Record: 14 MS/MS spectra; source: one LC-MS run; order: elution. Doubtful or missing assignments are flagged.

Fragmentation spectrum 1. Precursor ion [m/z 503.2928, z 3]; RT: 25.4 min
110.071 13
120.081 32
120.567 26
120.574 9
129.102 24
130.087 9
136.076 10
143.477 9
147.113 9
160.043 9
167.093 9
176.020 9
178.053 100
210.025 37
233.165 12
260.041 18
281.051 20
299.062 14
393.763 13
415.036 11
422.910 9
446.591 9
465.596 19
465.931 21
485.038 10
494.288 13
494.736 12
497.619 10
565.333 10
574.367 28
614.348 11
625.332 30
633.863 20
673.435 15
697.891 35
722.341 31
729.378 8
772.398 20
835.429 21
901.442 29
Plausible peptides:
1. IGAHIDDIVNKK(cam)K (0.35)
2. IGAHIDDIVNK(cam)KK (0.35)
Interpreted peaks under the best match:
147.113: y1
574.367: y4
673.435: y5
393.763: y6++
565.333: y9++
633.863: y10++
422.910: y10+++
446.591: y11+++
697.891: y12++
465.596: y12+++
722.341: b7
835.429: b8
129.102: y1-H2O
130.087: y1-NH3
497.619: precursor-NH3+++
110.071: immonium H
465.931: y12+++ isotope

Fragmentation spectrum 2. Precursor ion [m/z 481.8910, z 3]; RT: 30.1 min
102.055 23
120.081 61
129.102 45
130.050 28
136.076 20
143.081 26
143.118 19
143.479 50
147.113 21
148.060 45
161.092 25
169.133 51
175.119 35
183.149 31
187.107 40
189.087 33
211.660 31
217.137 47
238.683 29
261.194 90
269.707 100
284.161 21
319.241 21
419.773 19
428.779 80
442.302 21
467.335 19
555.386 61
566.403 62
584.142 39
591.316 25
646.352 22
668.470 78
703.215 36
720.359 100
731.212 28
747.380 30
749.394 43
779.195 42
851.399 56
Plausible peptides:
1. KKPIVVDDDDFE with an aluminium ion in place of three protons (+23.958 Da) (unlocalised) (0.40)
Interpreted peaks:
148.060: y1
779.195: y6
129.102: b2++
467.335: b4
566.403: b5
130.050: y1-H2O
102.055: immonium E
120.081: immonium F

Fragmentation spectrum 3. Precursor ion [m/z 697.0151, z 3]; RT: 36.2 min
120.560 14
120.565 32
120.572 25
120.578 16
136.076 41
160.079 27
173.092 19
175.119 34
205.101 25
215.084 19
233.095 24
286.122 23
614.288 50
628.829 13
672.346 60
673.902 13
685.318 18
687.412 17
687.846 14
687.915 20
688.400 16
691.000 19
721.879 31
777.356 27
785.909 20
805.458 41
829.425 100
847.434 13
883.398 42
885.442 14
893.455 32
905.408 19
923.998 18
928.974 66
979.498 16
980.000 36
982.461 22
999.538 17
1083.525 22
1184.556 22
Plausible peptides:
1. MTAQSQVSWAH(cam)PEYIKR (0.75)
Interpreted peaks:
175.119: y1
805.458: y6
999.538: y7
628.829: y9++
672.346: y10++
721.879: y11++
785.909: y12++
829.425: y13++
893.455: y14++
928.974: y15++
979.498: y16++
233.095: b2
215.084: b2-H2O
286.122: b3-H2O
205.101: a2
173.092: internal TA
136.076: immonium Y
980.000: y16++ isotope

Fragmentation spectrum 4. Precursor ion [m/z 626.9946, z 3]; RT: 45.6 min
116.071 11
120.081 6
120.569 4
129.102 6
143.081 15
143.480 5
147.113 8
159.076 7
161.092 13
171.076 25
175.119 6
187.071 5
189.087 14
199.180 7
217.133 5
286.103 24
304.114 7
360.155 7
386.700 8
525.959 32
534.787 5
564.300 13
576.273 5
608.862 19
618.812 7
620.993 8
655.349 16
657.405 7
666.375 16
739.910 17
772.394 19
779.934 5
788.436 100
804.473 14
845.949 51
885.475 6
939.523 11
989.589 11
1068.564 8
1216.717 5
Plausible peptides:
1. STDPFDGGIK(cam)FSVRPAK (0.90)
Monoisotopic mass: 1877.9636 Da
Mass error: -0.8 ppm
Source protein: Chromosome condensation protein dpy-27 (dpy-27, P48996)
Species: Caenorhabditis elegans
Residues whose order the peaks leave open: S1-T2, G7-I9, S12-A16
Interpreted peaks:
147.113: y1
657.405: y6
804.473: y7
989.589: y8
1216.717: y11
608.862: y11++
666.375: y12++
739.910: y13++
788.436: y14++
525.959: y14+++
845.949: y15++
564.300: y15+++
189.087: b2
304.114: b3
129.102: y1-H2O
171.076: b2-H2O
286.103: b3-H2O
161.092: a2
620.993: precursor-H2O+++
360.155: internal DPF
120.081: immonium F

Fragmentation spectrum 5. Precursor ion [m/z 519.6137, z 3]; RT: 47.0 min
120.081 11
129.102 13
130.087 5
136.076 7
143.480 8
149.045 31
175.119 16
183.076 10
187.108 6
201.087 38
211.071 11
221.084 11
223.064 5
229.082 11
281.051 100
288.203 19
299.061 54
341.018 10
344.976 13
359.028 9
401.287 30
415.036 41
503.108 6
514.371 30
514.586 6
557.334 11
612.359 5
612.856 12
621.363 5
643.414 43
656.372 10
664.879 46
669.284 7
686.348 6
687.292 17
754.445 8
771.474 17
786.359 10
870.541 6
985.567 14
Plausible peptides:
1. (ac)-DASQKDVQELLLR (0.85)
Monoisotopic mass: 1555.8206 Da
Mass error: -0.8 ppm
Source protein: Chromosome condensation protein dpy-27 (dpy-27, P48996)
Species: Caenorhabditis elegans
Residues whose order the peaks leave open: D1-A2
Interpreted peaks:
175.119: y1
288.203: y2
401.287: y3
514.371: y4
643.414: y5
771.474: y6
870.541: y7
985.567: y8
557.334: y9++
621.363: y10++
664.879: y11++
229.082: b2
687.292: b6
786.359: b7
754.445: y6-NH3
612.359: y10-H2O++
612.856: y10-NH3++
656.372: y11-NH3++
211.071: b2-H2O
669.284: b6-H2O
201.087: a2

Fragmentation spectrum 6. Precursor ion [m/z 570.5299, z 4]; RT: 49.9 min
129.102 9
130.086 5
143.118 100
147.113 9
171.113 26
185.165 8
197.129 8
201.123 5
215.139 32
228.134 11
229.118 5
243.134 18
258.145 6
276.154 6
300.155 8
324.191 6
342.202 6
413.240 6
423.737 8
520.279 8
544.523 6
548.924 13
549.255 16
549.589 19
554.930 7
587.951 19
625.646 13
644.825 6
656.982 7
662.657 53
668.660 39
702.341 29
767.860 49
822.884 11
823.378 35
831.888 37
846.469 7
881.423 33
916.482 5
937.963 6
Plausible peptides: unassigned

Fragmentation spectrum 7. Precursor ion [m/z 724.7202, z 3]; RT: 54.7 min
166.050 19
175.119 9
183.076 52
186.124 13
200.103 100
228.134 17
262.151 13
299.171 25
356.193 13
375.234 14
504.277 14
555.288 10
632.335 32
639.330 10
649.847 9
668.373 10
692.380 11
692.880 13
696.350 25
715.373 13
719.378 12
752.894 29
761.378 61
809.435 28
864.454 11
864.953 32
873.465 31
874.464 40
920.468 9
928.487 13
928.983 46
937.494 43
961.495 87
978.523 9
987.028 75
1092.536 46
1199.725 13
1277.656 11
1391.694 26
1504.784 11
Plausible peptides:
1. AQVQQLINK(cam)MSIEQELSR (0.90)
Monoisotopic mass: 2171.1369 Da
Mass error: +0.9 ppm
Source protein: Condensin complex subunit 1 (dpy-28, Q9U2M1)
Species: Caenorhabditis elegans
Residues whose order the peaks leave open: A1-Q2
Interpreted peaks:
175.119: y1
262.151: y2
375.234: y3
504.277: y4
632.335: y5
761.378: y6
874.464: y7
961.495: y8
1092.536: y9
1277.656: y10
639.330: y10++
1391.694: y11
696.350: y11++
1504.784: y12
752.894: y12++
809.435: y13++
873.465: y14++
937.494: y15++
987.028: y16++
200.103: b2
299.171: b3
555.288: b5
668.373: b6
649.847: b11++
864.454: y14-H2O++
864.953: y14-NH3++
928.487: y15-H2O++
928.983: y15-NH3++
978.523: y16-NH3++
183.076: b2-NH3
228.134: internal QV
356.193: internal QVQ

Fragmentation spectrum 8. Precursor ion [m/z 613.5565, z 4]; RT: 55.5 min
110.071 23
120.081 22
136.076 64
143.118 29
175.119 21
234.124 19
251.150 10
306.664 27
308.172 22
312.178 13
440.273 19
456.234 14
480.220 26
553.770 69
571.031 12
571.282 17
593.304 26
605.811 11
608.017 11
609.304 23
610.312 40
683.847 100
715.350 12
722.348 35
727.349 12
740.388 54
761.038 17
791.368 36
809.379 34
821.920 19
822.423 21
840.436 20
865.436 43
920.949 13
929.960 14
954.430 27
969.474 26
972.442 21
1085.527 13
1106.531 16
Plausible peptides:
1. IHGD(cam)LESYIFLHELDGDKHR (0.55)
2. IH(cam)GDLESYIFLHELDGDKHR (0.10)
Interpreted peaks under the best match:
175.119: y1
312.178: y2
440.273: y3
306.664: y5++
727.349: y6
840.436: y7
969.474: y8
1106.531: y9
553.770: y9++
610.312: y10++
683.847: y11++
456.234: y11+++
740.388: y12++
821.920: y13++
865.436: y14++
929.960: y15++
715.350: y17+++
251.150: b2
308.172: b3
480.220: b4
593.304: b5
722.348: b6
809.379: b7
972.442: b8
1085.527: b9
822.423: y7-H2O
920.949: y15-H2O++
791.368: b7-H2O
954.430: b8-H2O
609.304: precursor-NH3++++
110.071: immonium H
120.081: immonium F
136.076: immonium Y

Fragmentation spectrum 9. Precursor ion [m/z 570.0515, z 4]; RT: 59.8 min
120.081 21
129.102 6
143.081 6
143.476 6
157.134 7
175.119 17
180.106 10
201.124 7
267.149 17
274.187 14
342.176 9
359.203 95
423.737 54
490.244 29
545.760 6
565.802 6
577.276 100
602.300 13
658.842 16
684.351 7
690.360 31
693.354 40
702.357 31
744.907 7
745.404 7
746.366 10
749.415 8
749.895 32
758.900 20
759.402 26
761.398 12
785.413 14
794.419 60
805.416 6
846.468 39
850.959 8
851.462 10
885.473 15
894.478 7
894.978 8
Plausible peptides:
1. K(carb)VHINGC(cam)HTLLSLALSMPSR (0.40)
2. (carb)-KVHINGC(cam)HTLLSLALSMPSR (0.20)
Interpreted peaks under the best match:
175.119: y1
359.203: y3
180.106: y3++
490.244: y4
577.276: y5
690.360: y6
761.398: y7
545.760: b9++
602.300: b10++
658.842: b11++
702.357: b12++
758.900: b13++
794.419: b14++
850.959: b15++
894.478: b16++
342.176: y3-NH3
693.354: b12-H2O++
749.895: b13-H2O++
785.413: b14-H2O++
885.473: b16-H2O++
565.802: precursor-NH3++++
201.124: internal LS
759.402: b13++ isotope
851.462: b15++ isotope
894.978: b16++ isotope

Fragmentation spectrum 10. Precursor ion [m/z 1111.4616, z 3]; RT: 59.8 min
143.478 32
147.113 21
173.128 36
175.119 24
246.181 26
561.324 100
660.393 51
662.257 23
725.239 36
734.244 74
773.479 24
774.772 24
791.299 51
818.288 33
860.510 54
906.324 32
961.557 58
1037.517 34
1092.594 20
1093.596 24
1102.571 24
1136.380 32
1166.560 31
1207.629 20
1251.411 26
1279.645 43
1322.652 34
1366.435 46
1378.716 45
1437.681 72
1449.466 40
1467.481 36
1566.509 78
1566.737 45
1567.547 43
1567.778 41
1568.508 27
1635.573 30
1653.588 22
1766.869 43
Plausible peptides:
1. RSD(cam)DMEDDDDDTVSLEDDDMTSLVSEVVK (0.25)
2. RSDD(cam)MEDDDDDTVSLEDDDMTSLVSEVVK (0.25)
3. (cam)-RSDDMEDDDDDTVSLEDDDMTSLVSEVVK (0.10)
4. RSDDM(cam)EDDDDDTVSLEDDDMTSLVSEVVK (0.05)
Interpreted peaks under the best match:
147.113: y1
246.181: y2
173.128: y3++
561.324: y5
660.393: y6
773.479: y7
860.510: y8
961.557: y9
1092.594: y10
1207.629: y11
1322.652: y12
1437.681: y13
662.257: b5
791.299: b6
906.324: b7
1136.380: b9
1251.411: b10
1366.435: b11
1467.481: b12
734.244: b12++
1653.588: b14
1449.466: b12-H2O
725.239: b12-H2O++
774.772: b13-H2O++
1635.573: b14-H2O
818.288: b14-H2O++
1093.596: y10 isotope

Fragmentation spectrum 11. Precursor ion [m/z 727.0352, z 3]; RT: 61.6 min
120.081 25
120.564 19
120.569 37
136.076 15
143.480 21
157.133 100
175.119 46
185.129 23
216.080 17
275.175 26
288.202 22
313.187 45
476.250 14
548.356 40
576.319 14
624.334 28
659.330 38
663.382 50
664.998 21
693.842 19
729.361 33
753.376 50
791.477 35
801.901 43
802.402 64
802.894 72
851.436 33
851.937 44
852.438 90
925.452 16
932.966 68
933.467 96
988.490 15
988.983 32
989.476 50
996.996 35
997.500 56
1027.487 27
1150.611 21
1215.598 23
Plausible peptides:
1. AIQYVFAPDVMEKDFLLR, carrying an aluminium ion in place of three protons (+23.958 Da) at an undetermined site (0.90)
Source protein: Condensin complex subunit 1 (dpy-28, Q9U2M1)
Species: Caenorhabditis elegans
Interpreted peaks:
175.119: y1
288.202: y2
548.356: y4
663.382: y5
791.477: y6
693.842: y11++
729.361: y12++
802.894: y13++
185.129: b2
313.187: b3
476.250: b4
988.983: y16-H2O++
989.476: y16-NH3++
157.133: a2
120.081: immonium F
136.076: immonium Y

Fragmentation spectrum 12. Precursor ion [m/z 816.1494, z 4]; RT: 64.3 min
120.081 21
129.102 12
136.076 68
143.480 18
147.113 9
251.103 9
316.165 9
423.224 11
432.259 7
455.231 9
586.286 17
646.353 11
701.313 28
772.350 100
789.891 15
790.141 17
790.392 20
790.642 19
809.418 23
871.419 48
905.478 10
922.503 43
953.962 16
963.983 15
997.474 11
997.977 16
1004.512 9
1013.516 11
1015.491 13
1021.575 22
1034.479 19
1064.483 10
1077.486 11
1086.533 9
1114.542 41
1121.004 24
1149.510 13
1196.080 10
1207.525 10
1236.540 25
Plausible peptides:
1. FK(cam)VVDYLVSC(cam)SGALKDSVSDYVADYFEK (0.60)
2. (cam)-FKVVDYLVSC(cam)SGALKDSVSDYVADYFEK (0.10)
Interpreted peaks under the best match:
147.113: y1
423.224: y3
586.286: y4
701.313: y5
772.350: y6
871.419: y7
1034.479: y8
1149.510: y9
1236.540: y10
953.962: y17++
997.474: y18++
1077.486: y19++
1121.004: y20++
432.259: b3
646.353: b5
809.418: b6
922.503: b7
1021.575: b8
963.983: b17++
1013.516: b18++
1114.542: b20++
1196.080: b21++
129.102: y1-H2O
316.165: b2-NH3
905.478: b7-NH3
790.392: b14-NH3++
1004.512: b18-H2O++
120.081: immonium F
136.076: immonium Y
997.977: y18++ isotope

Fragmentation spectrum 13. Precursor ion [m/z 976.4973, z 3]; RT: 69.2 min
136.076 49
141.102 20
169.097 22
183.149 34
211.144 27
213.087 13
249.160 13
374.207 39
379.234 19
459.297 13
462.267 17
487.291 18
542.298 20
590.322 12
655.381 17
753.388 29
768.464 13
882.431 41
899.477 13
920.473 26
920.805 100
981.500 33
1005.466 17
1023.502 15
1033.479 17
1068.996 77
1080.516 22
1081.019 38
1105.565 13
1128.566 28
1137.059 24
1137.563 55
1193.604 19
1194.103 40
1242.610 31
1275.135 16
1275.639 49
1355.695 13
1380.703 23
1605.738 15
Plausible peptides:
1. PAPLYILDEVDAALDLSHTANIGMM(ox)IK (0.30)
2. PAPLYILDEVDAALDLSHTANIGM(ox)MIK (0.25)
Interpreted peaks under the best match:
1080.516: y20++
1137.059: y21++
1193.604: y22++
1275.135: y23++
920.473: y25+++
169.097: b2
379.234: b4
542.298: b5
655.381: b6
768.464: b7
141.102: a2
374.207: internal PLY
487.291: internal PLYI
136.076: immonium Y
1081.019: y20++ isotope
1137.563: y21++ isotope
1194.103: y22++ isotope

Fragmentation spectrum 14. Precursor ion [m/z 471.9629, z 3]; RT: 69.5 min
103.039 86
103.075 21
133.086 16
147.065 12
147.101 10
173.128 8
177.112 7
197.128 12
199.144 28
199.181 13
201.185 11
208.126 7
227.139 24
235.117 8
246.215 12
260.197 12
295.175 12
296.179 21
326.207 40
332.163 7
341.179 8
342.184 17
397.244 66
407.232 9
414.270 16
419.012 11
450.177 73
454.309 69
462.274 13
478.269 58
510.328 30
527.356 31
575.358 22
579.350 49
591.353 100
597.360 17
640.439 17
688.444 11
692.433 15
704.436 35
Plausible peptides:
1. (+26)-SLVALSLILAM(ox)LK (0.90)
Monoisotopic mass: 1412.8677 Da
Mass error: -0.6 ppm
Source protein: Mitotic chromosome and X-chromosome-associated protein mix-1 (mix-1, Q09591)
Species: Caenorhabditis elegans
Residues whose order the peaks leave open: S1-L2, L12-K13
Interpreted peaks:
260.197: y2
407.232: y3
478.269: y4
591.353: y5
296.179: y5++
704.436: y6
227.139: b2
326.207: b3
397.244: b4
510.328: b5
597.360: b6
414.270: y4-CH4SO
527.356: y5-CH4SO
640.439: y6-CH4SO
579.350: b6-H2O
692.433: b7-H2O
199.144: a2
332.163: internal LAM(ox)

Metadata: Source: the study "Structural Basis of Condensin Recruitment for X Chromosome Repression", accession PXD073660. Taxon: Caenorhabditis elegans. The study asks how the C. elegans dosage compensation condensin IDC is recruited to the X chromosomes and identifies SDC-3 as an adaptor binding the DPY-27 elbow. Purified recombinant condensin IDC subcomplexes and SDC-3 fragments were cross-linked with BS3 and analysed by cross-linking mass spectrometry to support cryo-EM structural modelling. Sample details: treatment: BS3 cross-linking; dose: 0.5 mM BS3; extract: in-gel trypsin digest of cross-linked bands. The proteins had been digested by trypsin. The mass spectrometer was Orbitrap Ascend.